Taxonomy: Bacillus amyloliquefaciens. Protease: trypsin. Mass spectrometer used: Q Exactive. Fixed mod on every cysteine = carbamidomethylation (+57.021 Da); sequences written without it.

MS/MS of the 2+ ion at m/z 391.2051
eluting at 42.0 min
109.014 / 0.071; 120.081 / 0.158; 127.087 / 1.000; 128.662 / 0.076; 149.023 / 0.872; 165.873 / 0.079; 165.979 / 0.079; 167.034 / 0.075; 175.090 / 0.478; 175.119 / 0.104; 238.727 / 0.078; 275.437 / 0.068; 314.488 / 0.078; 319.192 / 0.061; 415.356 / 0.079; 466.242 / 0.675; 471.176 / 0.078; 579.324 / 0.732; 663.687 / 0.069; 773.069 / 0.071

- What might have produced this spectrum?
  AMLGSFR
Confidence in the match: 0.95

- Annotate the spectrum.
  120.08 Imm-F | 175.09 a2 | 175.12 y1 | 466.24 y4 | 579.32 y5

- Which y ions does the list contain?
  y1, y4 and y5.

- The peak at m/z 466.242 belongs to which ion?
  The ion y4 accounts for m/z 466.242: the last 4 residues (GSFR), charge 1+.